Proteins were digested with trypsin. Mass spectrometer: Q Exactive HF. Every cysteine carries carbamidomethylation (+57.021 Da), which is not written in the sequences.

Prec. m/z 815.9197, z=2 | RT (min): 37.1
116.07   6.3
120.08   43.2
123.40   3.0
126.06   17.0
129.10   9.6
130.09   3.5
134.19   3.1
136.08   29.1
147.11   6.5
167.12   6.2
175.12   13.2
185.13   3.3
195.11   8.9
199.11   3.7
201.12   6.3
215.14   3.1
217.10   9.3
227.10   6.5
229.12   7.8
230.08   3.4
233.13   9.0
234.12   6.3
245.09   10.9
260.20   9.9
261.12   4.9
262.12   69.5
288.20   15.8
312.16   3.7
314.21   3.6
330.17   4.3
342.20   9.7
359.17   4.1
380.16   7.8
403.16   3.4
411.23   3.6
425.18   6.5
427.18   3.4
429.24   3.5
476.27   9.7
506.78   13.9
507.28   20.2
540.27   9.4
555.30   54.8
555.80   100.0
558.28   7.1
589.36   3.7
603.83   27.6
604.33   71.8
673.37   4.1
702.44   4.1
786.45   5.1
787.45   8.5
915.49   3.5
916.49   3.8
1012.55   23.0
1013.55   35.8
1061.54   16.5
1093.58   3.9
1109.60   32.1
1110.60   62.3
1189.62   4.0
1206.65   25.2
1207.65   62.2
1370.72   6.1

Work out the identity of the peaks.
175.12 [y(1)]; 288.20 [y(2)]; 673.37 [y(5)]; 786.45 [y(6)]; 915.49 [y(7)]; 1012.55 [y(8)]; 506.78 [y(8)++]; 1109.60 [y(9)]; 555.30 [y(9)++]; 1206.65 [y(10)]; 603.83 [y(10)++]; 262.12 [b(2)]; 425.18 [b(3)]; 1189.62 [y(10)-NH3]; 245.09 [b(2)-NH3]; 234.12 [a(2)]; 120.08 [F immonium]; 136.08 [Y immonium]; 916.49 [y(7) 13C]

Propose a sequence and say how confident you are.
FNYPPPELQQELR
Estimated confidence: 99%